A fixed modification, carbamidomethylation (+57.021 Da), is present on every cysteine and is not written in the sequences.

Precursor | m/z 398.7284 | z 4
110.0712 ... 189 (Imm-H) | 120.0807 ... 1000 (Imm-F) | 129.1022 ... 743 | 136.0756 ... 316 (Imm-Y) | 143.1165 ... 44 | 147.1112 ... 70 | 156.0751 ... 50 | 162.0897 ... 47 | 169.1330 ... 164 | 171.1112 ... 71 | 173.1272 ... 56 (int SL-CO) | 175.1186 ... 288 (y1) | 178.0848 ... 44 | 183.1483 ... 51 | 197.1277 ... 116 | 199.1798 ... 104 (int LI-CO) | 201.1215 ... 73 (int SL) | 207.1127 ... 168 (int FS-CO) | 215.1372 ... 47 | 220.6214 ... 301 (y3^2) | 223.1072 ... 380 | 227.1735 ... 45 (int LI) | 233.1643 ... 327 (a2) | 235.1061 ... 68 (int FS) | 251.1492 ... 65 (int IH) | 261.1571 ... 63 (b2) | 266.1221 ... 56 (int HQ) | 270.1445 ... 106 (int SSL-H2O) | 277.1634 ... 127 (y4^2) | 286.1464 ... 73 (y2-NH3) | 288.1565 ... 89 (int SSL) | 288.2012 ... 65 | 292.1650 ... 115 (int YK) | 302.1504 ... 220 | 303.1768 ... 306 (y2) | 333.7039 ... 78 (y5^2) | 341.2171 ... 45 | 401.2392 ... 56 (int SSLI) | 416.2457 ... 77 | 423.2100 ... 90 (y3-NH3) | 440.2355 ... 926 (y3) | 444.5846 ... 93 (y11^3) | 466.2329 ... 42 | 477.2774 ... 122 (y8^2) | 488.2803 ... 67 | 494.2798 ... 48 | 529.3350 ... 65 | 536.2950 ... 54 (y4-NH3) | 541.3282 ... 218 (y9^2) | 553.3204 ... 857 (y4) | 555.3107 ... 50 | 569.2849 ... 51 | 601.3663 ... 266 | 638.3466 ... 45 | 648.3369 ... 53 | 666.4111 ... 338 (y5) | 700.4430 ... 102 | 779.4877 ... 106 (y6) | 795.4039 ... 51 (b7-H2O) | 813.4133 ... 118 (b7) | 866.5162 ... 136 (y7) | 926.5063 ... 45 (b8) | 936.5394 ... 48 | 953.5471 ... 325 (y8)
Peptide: LFSYKSSLIIHQR (confident)
Modified residues: none
Chemical formula: C74H118N20O19
Calculated mass: 1590.8882 Da
Explained intensity: 71%
Bonds covered: 10 of 12
Precursor neutral mass: 1590.884 Da
Residues the ladder does not order: L1-F2, S3-Y4

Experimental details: Experimental condition: run type: standard. Spectra were acquired by HCD fragmentation. Material: synthetic peptides.